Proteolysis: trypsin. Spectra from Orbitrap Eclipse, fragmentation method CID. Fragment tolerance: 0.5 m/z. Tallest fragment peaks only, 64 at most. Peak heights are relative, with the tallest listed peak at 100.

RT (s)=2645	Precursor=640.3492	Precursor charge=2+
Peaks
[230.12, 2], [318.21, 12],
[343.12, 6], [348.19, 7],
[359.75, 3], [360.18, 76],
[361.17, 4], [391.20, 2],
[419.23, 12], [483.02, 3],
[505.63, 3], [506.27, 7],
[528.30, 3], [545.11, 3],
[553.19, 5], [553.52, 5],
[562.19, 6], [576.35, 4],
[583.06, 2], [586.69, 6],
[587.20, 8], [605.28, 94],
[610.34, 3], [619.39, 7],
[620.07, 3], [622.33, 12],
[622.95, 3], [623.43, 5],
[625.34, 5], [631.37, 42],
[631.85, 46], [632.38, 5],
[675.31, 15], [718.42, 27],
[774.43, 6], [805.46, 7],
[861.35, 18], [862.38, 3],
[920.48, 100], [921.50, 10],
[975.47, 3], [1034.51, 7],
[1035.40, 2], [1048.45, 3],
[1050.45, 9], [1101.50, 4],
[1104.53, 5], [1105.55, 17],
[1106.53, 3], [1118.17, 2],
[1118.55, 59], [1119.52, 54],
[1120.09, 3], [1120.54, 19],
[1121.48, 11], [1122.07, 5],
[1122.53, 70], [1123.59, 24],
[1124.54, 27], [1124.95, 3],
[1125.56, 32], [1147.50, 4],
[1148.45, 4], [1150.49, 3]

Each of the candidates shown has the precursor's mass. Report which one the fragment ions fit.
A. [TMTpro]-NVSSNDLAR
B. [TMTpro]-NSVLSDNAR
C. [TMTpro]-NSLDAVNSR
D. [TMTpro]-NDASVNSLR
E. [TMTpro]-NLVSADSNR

B, sequence [TMTpro]-NSVLSDNAR. b and y ions that find a matching peak: 7 for A, 13 for B, 7 for C, 5 for D and 6 for E.

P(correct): 99%
Matched peaks: y3-NH3 343.12 | y3 360.18 | y3 13C 361.17 | a1 391.20 | b1 419.23 | b2 506.27 | y5 562.19 | b3-H2O 587.20 | b3 605.28 | precursor-H2O 2+ 631.37 | y6 675.31 | b4 718.42 | y7 774.43 | b5 805.46 | y8 861.35 | y8 13C 862.38 | b6 920.48 | b6 13C 921.50 | b7 1034.51 | b7 13C 1035.40 | b8 1105.55 | b8 13C 1106.53